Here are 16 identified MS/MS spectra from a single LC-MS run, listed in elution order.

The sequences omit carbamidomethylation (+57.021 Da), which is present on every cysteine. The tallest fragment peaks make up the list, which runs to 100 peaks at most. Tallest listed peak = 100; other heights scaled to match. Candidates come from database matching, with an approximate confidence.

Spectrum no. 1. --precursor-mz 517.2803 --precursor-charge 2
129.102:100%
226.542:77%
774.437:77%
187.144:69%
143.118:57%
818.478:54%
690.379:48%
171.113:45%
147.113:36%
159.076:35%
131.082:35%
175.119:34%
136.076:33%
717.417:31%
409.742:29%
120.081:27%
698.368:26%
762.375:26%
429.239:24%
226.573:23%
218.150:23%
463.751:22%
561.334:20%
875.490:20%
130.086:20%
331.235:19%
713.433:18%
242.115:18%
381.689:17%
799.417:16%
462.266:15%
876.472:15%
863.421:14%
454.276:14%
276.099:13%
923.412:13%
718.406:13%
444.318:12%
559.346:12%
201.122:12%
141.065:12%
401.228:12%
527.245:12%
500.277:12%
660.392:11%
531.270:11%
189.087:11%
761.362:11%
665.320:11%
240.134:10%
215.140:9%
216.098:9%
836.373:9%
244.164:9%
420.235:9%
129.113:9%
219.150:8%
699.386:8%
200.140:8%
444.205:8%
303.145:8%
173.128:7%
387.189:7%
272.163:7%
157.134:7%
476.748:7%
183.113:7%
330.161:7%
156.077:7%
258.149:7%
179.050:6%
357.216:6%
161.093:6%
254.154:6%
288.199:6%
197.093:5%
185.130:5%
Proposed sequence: ASTGGTDIIAK (secure, 99%)
Modifications: none; Elemental formula: C43H76N12O17; Intensity explained: 34%; Observed mass: 1032.546 Da
Fragment annotation: 129.102 -> y1-H2O; 130.086 -> y1-NH3; 131.082 -> a2; 141.065 -> b2-H2O; 147.113 -> y1; 159.076 -> b2; 200.140 -> y2-H2O; 201.122 -> y2-NH3; 216.098 -> int TGG; 218.150 -> y2; 242.115 -> b3-H2O; 331.235 -> y3; 387.189 -> int GTDI; 429.239 -> y9-H2O(2+); 444.318 -> y4; 559.346 -> y5; 660.392 -> y6; 717.417 -> y7; 774.437 -> y8; 875.490 -> y9

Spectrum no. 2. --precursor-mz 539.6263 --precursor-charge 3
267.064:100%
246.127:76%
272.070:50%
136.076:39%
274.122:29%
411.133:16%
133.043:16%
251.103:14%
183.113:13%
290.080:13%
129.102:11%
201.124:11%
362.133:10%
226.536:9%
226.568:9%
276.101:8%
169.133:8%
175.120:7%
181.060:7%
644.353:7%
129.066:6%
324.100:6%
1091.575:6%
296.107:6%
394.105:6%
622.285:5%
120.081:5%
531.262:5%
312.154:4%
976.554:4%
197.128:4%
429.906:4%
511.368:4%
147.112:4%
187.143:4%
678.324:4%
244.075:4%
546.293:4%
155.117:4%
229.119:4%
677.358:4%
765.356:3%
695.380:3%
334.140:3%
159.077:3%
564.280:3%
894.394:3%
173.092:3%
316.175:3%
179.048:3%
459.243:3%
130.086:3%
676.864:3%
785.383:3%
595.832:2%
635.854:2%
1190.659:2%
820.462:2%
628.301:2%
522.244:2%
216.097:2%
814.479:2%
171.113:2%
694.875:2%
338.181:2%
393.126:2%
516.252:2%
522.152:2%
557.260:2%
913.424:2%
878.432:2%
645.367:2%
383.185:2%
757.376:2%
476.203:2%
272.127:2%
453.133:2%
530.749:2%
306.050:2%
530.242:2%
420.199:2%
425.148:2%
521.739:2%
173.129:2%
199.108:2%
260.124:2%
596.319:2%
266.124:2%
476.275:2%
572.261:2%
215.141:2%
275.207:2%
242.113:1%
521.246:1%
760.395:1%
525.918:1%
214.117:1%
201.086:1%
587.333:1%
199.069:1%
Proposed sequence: EVTPVDGVYRPEKK (probable, 90%)
Modifications: none; Elemental formula: C72H117N19O23; Intensity explained: 17%; Observed mass: 1615.857 Da
Fragment annotation: 129.102 -> y1-H2O; 130.086 -> y1-NH3; 136.076 -> Imm-Y; 147.112 -> y1; 201.124 -> a2; 229.119 -> b2; 275.207 -> y2; 312.154 -> b3-H2O; 429.906 -> y11(3+); 546.293 -> y9(2+); 595.832 -> y10(2+); 635.854 -> y11-NH3(2+); 644.353 -> y11(2+); 694.875 -> y12(2+); 695.380 -> y12(2+)+i; 820.462 -> y6; 976.554 -> y8; 1091.575 -> y9; 1190.659 -> y10

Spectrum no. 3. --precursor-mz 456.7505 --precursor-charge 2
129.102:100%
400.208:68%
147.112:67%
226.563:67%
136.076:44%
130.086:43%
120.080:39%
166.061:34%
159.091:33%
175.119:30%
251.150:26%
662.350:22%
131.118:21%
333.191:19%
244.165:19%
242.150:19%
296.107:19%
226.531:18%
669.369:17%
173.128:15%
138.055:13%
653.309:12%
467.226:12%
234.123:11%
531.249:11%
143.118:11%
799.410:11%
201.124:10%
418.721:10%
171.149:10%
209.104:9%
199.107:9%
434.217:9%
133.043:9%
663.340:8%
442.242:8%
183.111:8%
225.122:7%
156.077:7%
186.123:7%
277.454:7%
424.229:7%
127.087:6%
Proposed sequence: IHESLWK (secure, 98%)
Modifications: none; Elemental formula: C43H65N11O11; Intensity explained: 43%; Observed mass: 911.486 Da
Fragment annotation: 129.102 -> y1-H2O; 130.086 -> y1-NH3; 147.112 -> y1; 159.091 -> Imm-W; 251.150 -> b2; 333.191 -> y2; 400.208 -> y6(2+); 467.226 -> b4; 662.350 -> y5; 799.410 -> y6

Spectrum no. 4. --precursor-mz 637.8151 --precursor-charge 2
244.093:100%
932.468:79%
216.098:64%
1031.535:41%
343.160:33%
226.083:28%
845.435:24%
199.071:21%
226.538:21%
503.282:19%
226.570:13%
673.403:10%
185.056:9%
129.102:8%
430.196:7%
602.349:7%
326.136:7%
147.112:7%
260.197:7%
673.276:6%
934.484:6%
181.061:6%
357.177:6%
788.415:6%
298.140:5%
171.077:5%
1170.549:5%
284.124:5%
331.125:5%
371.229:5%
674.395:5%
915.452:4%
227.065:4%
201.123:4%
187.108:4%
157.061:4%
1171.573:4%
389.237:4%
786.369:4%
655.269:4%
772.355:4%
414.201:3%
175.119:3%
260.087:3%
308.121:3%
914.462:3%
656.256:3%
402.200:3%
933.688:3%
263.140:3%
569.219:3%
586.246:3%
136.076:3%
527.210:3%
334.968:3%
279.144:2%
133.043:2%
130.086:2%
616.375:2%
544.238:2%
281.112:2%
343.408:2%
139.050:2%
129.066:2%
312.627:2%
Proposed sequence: NEVSGDAVNEIK (secure, 99%)
Modifications: none; Elemental formula: C52H87N15O22; Intensity explained: 74%; Observed mass: 1273.616 Da
Fragment annotation: 129.102 -> y1-H2O; 130.086 -> y1-NH3; 147.112 -> y1; 187.108 -> int VS; 216.098 -> a2; 226.083 -> b2-H2O; 227.065 -> b2-NH3; 244.093 -> b2; 260.087 -> int SGD; 260.197 -> y2; 326.136 -> b3-NH3; 331.125 -> int SGDA; 343.160 -> b3; 357.177 -> int NEI; 371.229 -> y3-H2O; 389.237 -> y3; 402.200 -> a4; 414.201 -> int AVNE; 430.196 -> b4; 503.282 -> y4; 602.349 -> y5; 655.269 -> b7-H2O; 656.256 -> b7-NH3; 673.276 -> b7; 772.355 -> b8; 788.415 -> y7; 845.435 -> y8; 914.462 -> y9-H2O; 915.452 -> y9-NH3; 932.468 -> y9; 1031.535 -> y10

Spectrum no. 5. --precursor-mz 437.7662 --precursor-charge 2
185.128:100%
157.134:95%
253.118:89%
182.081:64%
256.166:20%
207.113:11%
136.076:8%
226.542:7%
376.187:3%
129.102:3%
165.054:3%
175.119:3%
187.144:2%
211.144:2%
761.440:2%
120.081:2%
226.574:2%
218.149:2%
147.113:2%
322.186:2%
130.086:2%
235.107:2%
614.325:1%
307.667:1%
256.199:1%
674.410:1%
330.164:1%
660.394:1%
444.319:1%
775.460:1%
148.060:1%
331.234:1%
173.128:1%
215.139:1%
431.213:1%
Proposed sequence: ITSELIAK (probable, 90%)
Modifications: none; Elemental formula: C39H71N9O13; Intensity explained: 5%; Observed mass: 873.518 Da
Fragment annotation: 129.102 -> y1-H2O; 130.086 -> y1-NH3; 147.113 -> y1; 187.144 -> a2; 215.139 -> b2; 218.149 -> y2; 322.186 -> y6-NH3(2+); 331.234 -> y3; 431.213 -> b4; 444.319 -> y4; 660.394 -> y6; 761.440 -> y7

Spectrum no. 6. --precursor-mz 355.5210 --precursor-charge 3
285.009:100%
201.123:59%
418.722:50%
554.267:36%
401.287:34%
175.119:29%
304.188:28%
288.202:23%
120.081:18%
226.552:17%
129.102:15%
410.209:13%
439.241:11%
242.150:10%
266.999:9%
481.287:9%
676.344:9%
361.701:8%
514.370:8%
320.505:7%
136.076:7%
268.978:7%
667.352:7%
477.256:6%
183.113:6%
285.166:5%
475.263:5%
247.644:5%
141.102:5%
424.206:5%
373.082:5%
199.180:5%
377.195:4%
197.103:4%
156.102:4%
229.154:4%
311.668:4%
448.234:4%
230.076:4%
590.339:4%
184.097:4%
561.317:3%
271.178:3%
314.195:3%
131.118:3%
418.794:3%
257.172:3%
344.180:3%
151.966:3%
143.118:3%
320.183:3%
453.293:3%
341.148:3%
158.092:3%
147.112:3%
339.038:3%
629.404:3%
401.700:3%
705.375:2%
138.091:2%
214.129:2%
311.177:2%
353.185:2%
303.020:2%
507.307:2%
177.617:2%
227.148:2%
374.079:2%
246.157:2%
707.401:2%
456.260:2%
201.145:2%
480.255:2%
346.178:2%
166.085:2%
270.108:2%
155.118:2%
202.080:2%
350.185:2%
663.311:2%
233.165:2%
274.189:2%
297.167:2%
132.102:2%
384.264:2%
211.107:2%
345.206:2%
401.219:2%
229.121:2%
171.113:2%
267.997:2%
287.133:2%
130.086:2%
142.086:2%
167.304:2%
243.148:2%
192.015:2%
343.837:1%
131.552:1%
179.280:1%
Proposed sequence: DLNDLYRR (secure, 99%)
Modifications: none; Elemental formula: C45H73N15O15; Intensity explained: 31%; Observed mass: 1063.541 Da
Fragment annotation: 136.076 -> Imm-Y; 158.092 -> y1-NH3; 175.119 -> y1; 201.123 -> a2; 211.107 -> b2-H2O; 229.121 -> b2; 247.644 -> y3(2+); 304.188 -> y4(2+); 314.195 -> y2-NH3; 353.185 -> y5-NH3(2+); 361.701 -> y5(2+); 410.209 -> y6-NH3(2+); 418.722 -> y6(2+); 475.263 -> y7(2+); 477.256 -> y3-NH3; 590.339 -> y4-NH3

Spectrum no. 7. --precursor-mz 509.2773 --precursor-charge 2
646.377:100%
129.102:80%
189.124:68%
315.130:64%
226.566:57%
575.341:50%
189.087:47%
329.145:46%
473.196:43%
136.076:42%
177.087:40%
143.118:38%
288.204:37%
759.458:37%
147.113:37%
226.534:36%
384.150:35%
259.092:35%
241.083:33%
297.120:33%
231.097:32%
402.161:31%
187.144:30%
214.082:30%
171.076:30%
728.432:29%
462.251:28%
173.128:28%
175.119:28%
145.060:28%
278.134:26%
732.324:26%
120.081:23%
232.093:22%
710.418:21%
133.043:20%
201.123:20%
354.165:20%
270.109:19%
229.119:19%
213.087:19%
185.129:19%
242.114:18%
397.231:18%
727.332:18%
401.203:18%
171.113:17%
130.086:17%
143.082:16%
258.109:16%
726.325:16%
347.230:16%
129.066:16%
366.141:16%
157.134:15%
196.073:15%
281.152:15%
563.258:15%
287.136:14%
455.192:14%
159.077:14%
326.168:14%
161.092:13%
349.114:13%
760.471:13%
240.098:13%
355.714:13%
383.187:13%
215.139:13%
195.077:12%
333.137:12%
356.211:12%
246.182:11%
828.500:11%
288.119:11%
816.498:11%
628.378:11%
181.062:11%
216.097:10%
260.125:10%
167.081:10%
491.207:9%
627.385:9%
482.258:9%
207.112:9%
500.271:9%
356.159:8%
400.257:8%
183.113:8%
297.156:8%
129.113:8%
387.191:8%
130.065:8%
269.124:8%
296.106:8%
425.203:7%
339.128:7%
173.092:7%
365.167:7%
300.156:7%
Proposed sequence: EEIALDTVK (secure, 99%)
Modifications: none; Elemental formula: C44H76N10O17; Intensity explained: 24%; Observed mass: 1016.540 Da
Fragment annotation: 129.102 -> y1-H2O; 130.086 -> y1-NH3; 147.113 -> y1; 231.097 -> a2; 241.083 -> b2-H2O; 246.182 -> y2; 259.092 -> b2; 300.156 -> int ALD; 347.230 -> y3; 354.165 -> b3-H2O; 401.203 -> int ALDT; 425.203 -> b4-H2O; 462.251 -> y4; 500.271 -> parent-H2O(2+); 575.341 -> y5; 646.377 -> y6; 759.458 -> y7

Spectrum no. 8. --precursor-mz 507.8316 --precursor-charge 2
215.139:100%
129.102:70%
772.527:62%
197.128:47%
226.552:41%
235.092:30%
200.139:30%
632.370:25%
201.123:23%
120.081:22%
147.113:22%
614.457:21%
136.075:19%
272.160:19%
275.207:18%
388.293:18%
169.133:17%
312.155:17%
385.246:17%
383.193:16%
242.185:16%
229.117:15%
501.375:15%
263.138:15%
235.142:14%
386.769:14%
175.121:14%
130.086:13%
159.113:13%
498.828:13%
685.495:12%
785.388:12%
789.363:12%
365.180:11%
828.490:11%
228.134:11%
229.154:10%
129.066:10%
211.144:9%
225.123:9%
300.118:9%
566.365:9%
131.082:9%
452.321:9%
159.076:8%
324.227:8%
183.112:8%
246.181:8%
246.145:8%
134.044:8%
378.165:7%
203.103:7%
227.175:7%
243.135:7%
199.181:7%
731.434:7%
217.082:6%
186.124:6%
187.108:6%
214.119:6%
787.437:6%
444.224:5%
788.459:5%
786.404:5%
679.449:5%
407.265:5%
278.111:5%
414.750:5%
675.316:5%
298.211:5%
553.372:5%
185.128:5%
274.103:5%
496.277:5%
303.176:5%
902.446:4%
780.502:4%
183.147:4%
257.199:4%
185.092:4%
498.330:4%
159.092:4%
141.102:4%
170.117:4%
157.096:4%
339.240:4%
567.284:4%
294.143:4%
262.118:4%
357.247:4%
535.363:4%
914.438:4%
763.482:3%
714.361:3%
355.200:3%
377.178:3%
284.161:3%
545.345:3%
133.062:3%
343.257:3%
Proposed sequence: EISALILKK (secure, 99%)
Modifications: none; Elemental formula: C47H87N11O13; Intensity explained: 40%; Observed mass: 1013.649 Da
Fragment annotation: 129.102 -> y1-H2O; 130.086 -> y1-NH3; 147.113 -> y1; 215.139 -> a2; 225.123 -> b2-H2O; 243.135 -> b2; 257.199 -> y2-H2O; 272.160 -> int ISA; 275.207 -> y2; 298.211 -> int ALI; 312.155 -> b3-H2O; 343.257 -> y6(2+); 383.193 -> b4-H2O; 385.246 -> int ISAL; 386.769 -> y7(2+); 388.293 -> y3; 496.277 -> b5-H2O; 498.828 -> parent-H2O(2+); 501.375 -> y4; 614.457 -> y5; 685.495 -> y6; 772.527 -> y7

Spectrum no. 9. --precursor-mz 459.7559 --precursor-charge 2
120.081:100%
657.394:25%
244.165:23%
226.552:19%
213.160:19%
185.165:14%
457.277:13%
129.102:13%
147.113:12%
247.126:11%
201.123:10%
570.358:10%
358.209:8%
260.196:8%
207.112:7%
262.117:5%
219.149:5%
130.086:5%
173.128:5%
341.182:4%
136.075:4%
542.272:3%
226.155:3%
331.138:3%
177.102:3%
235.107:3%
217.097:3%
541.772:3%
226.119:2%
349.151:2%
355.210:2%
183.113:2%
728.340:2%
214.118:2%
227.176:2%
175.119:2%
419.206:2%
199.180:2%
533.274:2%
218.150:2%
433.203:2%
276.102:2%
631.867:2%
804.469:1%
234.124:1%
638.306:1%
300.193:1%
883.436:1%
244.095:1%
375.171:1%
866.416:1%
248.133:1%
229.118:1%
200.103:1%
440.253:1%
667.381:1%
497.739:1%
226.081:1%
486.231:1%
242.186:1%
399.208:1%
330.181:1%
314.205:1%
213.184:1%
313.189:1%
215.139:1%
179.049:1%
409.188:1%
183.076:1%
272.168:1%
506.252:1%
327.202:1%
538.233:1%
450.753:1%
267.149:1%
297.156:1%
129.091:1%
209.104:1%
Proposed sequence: GGFSIVNPK (secure, 99%)
Modifications: none; Elemental formula: C42H67N11O12; Intensity explained: 72%; Observed mass: 917.497 Da
Fragment annotation: 120.081 -> Imm-F; 129.102 -> y1-H2O; 130.086 -> y1-NH3; 147.113 -> y1; 173.128 -> int SI-CO; 183.113 -> int SI-H2O; 185.165 -> int IV-CO; 201.123 -> int SI; 207.112 -> int FS-CO; 213.160 -> int IV; 214.118 -> int VN; 217.097 -> int FS-H2O; 226.155 -> y2-H2O; 234.124 -> a3; 235.107 -> int FS; 244.165 -> y2; 262.117 -> b3; 300.193 -> int SIV; 327.202 -> int IVN; 331.138 -> b4-H2O; 341.182 -> y3-NH3; 349.151 -> b4; 358.209 -> y3; 440.253 -> y4-NH3; 450.753 -> parent-H2O(2+); 457.277 -> y4; 570.358 -> y5; 657.394 -> y6; 804.469 -> y7

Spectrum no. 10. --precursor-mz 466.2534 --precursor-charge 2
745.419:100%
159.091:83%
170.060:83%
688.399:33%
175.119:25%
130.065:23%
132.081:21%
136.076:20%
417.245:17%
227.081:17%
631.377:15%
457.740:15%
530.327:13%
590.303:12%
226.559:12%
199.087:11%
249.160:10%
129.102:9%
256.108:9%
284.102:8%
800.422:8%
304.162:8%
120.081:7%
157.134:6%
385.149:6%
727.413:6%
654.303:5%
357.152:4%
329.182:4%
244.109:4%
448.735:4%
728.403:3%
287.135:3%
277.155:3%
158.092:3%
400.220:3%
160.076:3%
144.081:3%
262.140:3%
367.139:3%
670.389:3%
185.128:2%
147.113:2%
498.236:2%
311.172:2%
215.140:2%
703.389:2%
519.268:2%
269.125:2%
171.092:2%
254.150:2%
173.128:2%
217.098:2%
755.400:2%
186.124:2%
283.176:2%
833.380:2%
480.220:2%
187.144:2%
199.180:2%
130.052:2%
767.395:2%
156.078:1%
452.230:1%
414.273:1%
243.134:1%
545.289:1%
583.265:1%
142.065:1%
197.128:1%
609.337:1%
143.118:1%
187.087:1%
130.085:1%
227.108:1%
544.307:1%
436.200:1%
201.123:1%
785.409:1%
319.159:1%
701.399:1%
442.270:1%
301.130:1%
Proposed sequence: WGGTLIER (secure, 99%)
Modifications: none; Elemental formula: C42H66N12O12; Intensity explained: 49%; Observed mass: 930.492 Da
Fragment annotation: 158.092 -> y1-NH3; 159.091 -> Imm-W; 175.119 -> y1; 187.144 -> int TL-CO; 197.128 -> int TL-H2O; 215.140 -> int TL; 243.134 -> int IE; 244.109 -> b2; 287.135 -> y2-NH3; 301.130 -> b3; 304.162 -> y2; 329.182 -> int GGTL; 400.220 -> y3-NH3; 417.245 -> y3; 457.740 -> parent-NH3(2+); 530.327 -> y4; 631.377 -> y5; 670.389 -> y6-H2O; 688.399 -> y6; 727.413 -> y7-H2O; 745.419 -> y7

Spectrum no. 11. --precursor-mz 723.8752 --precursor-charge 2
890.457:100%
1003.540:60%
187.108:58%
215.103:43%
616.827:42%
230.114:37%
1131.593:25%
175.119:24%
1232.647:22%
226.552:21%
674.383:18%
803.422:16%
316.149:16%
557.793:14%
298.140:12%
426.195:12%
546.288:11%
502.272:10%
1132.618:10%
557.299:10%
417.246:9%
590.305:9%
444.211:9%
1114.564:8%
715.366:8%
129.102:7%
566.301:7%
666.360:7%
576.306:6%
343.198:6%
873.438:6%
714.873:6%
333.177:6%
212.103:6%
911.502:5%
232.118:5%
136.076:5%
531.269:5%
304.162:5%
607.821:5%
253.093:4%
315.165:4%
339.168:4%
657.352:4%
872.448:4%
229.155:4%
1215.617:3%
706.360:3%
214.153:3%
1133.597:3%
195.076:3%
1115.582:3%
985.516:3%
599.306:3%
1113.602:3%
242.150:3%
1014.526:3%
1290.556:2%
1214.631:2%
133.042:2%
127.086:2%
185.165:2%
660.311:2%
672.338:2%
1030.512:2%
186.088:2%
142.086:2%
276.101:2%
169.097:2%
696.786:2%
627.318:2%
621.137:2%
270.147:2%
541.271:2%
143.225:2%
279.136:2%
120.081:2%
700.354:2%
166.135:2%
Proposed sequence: DVTQLSEKELER (secure, 99%)
Modifications: none; Elemental formula: C60H103N17O24; Intensity explained: 80%; Observed mass: 1445.736 Da
Fragment annotation: 175.119 -> y1; 187.108 -> a2; 212.103 -> int TQ-H2O; 214.153 -> int QL-CO; 215.103 -> b2; 230.114 -> int TQ; 242.150 -> int QL; 298.140 -> b3-H2O; 304.162 -> y2; 316.149 -> b3; 343.198 -> int TQL; 417.246 -> y3; 426.195 -> b4-H2O; 444.211 -> b4; 502.272 -> y8(2+); 546.288 -> y4; 557.299 -> b5; 557.793 -> y9-NH3(2+); 566.301 -> y9(2+); 607.821 -> y10-H2O(2+); 616.827 -> y10(2+); 657.352 -> y5-NH3; 666.360 -> y11(2+); 674.383 -> y5; 714.873 -> parent-H2O(2+); 715.366 -> parent-NH3(2+); 803.422 -> y6; 872.448 -> y7-H2O; 873.438 -> y7-NH3; 890.457 -> y7; 1003.540 -> y8; 1030.512 -> b9; 1114.564 -> y9-NH3; 1131.593 -> y9; 1214.631 -> y10-H2O; 1215.617 -> y10-NH3; 1232.647 -> y10

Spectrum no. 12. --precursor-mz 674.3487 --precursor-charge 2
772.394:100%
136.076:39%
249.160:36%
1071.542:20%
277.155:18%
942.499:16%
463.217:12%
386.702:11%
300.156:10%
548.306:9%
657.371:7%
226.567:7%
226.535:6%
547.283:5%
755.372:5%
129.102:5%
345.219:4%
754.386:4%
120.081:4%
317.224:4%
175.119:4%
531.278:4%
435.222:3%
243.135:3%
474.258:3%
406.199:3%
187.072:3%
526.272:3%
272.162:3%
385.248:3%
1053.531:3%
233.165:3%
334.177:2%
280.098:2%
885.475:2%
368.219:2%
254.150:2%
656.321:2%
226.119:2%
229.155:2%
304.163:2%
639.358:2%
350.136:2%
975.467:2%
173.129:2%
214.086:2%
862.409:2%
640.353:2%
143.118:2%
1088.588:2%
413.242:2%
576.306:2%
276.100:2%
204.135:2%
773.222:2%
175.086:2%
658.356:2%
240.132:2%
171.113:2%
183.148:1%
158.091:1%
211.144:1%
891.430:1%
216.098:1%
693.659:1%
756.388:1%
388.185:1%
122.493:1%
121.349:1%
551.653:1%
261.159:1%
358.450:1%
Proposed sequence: YLEGIPQGSRLD (probable, 90%)
Modifications: none; Elemental formula: C59H94N16O20; Intensity explained: 75%; Observed mass: 1346.683 Da
Fragment annotation: 136.076 -> Imm-Y; 143.118 -> int GI-CO; 171.113 -> int GI; 183.148 -> int IP-CO; 187.072 -> int EG; 211.144 -> int IP; 226.119 -> int PQ; 243.135 -> int LE; 249.160 -> a2; 277.155 -> b2; 300.156 -> int LEG; 386.702 -> y7(2+); 388.185 -> b3-H2O; 406.199 -> b3; 413.242 -> int LEGI; 435.222 -> a4; 463.217 -> b4; 526.272 -> int PQGSR; 547.283 -> y5; 548.306 -> a5; 576.306 -> b5; 639.358 -> int PQGSRL; 754.386 -> y7-H2O; 755.372 -> y7-NH3; 772.394 -> y7; 885.475 -> y8; 942.499 -> y9; 1053.531 -> y10-H2O; 1071.542 -> y10

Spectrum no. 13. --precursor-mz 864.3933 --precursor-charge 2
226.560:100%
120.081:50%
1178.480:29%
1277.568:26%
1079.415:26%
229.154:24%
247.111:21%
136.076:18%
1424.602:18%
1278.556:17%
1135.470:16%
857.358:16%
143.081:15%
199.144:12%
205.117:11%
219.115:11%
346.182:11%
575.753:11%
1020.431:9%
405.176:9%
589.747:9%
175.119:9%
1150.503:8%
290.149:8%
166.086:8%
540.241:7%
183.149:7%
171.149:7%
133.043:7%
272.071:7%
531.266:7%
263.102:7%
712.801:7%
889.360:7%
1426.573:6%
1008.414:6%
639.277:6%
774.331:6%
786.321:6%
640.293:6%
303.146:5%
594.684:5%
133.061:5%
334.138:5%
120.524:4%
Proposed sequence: AAFDYAMDHGVVM(ox)VVS (secure, 99%)
Modifications: oxidation on M13; Elemental formula: C76H114N18O24S2; Intensity explained: 41%; Observed mass: 1726.772 Da
Fragment annotation: 120.081 -> Imm-F; 136.076 -> Imm-Y; 143.081 -> b2; 205.117 -> y2; 290.149 -> b3; 334.138 -> int AFD; 346.182 -> int VVM(ox); 405.176 -> b4; 589.747 -> b11(2+); 639.277 -> b6; 712.801 -> b13(2+); 1079.415 -> b10; 1150.503 -> a11; 1178.480 -> b11; 1277.568 -> b12; 1424.602 -> b13

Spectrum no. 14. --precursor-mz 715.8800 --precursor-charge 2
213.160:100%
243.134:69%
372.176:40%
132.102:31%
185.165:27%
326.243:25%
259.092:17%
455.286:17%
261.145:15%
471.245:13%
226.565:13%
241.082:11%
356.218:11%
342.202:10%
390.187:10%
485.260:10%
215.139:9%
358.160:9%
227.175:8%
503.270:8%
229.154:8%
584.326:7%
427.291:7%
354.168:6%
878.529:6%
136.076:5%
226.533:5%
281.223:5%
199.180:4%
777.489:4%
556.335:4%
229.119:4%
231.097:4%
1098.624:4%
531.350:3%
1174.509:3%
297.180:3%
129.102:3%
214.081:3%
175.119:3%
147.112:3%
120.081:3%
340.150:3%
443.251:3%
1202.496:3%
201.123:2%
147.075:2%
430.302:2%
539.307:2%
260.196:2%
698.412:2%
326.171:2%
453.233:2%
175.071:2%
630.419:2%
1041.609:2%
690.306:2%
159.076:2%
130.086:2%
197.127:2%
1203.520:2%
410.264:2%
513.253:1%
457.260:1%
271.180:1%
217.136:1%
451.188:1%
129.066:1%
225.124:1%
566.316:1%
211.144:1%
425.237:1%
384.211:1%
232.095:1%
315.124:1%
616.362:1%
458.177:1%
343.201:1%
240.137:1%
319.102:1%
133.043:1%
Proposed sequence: SSGTGYTFVTGLIK (probable, 90%)
Modifications: none; Elemental formula: C65H103N15O21; Intensity explained: 8%; Observed mass: 1429.745 Da
Fragment annotation: 120.081 -> Imm-F; 129.102 -> y1-H2O; 130.086 -> y1-NH3; 136.076 -> Imm-Y; 147.075 -> a2; 147.112 -> y1; 175.071 -> b2; 214.081 -> b3-H2O; 232.095 -> b3; 260.196 -> y2; 315.124 -> b4-H2O; 430.302 -> y4; 531.350 -> y5; 630.419 -> y6; 777.489 -> y7; 878.529 -> y8; 1041.609 -> y9; 1098.624 -> y10

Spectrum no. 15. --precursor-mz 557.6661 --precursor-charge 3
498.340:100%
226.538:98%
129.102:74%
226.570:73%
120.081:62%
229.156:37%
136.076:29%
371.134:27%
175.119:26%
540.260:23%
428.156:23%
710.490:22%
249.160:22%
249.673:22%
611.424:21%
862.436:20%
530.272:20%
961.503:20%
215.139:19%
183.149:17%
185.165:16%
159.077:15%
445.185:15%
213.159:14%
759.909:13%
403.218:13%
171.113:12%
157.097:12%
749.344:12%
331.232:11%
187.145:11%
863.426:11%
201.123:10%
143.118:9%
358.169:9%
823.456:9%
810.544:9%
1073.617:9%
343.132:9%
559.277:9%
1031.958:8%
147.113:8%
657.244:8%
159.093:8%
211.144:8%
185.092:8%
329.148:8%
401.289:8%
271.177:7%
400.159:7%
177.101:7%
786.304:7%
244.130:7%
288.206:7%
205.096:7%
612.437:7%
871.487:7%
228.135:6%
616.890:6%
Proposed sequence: YINDKDIVVIPILR (secure, 99%)
Modifications: none; Elemental formula: C78H131N19O21; Intensity explained: 29%; Observed mass: 1669.976 Da
Fragment annotation: 136.076 -> Imm-Y; 175.119 -> y1; 249.160 -> a2; 249.673 -> y4(2+); 271.177 -> y2-NH3; 288.206 -> y2; 358.169 -> int NDK; 401.289 -> y3; 498.340 -> y4; 611.424 -> y5; 710.490 -> y6; 749.344 -> b6; 862.436 -> b7; 961.503 -> b8

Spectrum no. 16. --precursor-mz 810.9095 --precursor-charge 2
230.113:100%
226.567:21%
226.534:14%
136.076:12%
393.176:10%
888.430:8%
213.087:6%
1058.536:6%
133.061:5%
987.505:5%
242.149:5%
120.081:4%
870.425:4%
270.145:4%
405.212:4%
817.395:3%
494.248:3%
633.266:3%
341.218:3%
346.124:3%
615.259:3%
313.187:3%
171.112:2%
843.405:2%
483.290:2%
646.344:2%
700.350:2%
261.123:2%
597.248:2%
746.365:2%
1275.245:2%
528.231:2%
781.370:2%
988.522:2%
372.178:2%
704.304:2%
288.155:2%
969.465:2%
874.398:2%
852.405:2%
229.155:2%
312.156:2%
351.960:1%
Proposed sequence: SSLSEEIAAVAVAYPN (secure, 99%)
Modifications: none; Elemental formula: C71H113N17O26; Intensity explained: 71%; Observed mass: 1619.804 Da
Fragment annotation: 133.061 -> y1; 136.076 -> Imm-Y; 171.112 -> int AV; 213.087 -> y2-NH3; 230.113 -> y2; 242.149 -> int AAV; 261.123 -> int YP; 270.145 -> b3-H2O; 288.155 -> b3; 313.187 -> int AAVA; 341.218 -> int AVAV; 346.124 -> int SEE; 372.178 -> int EEI; 393.176 -> y3; 405.212 -> int AVAY; 615.259 -> b6-H2O; 817.395 -> b8; 870.425 -> b9-H2O; 888.430 -> b9; 987.505 -> b10; 1058.536 -> b11

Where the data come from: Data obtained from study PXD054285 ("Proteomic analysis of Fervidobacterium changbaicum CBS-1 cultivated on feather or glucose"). In terms of species, the sample is from Fervidobacterium changbaicum. Experimental condition: strain: CBS-1; genome: CP026721. For digestion, trypsin was used. What were the spectra measured on? Orbitrap Exploris 480.